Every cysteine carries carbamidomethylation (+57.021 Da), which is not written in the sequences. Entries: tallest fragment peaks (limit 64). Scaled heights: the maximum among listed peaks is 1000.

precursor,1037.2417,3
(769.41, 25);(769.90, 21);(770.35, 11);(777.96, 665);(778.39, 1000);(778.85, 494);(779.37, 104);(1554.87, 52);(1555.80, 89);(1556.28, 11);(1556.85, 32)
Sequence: LVQLEYGLPSLQTLCRLVIQRSMVHR (prob. 60%)
Assignments: 769.41 [b14-H2O²⁺], 777.96 [y12²⁺], 778.39 [b14²⁺], 1554.87 [y12], 1555.80 [b14]

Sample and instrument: Sample species: Homo sapiens. The digesting enzyme was trypsin. The fragmentation method was HCD, and the measurements were made on Orbitrap Fusion Lumos. Fragment tolerance: 0.5 m/z.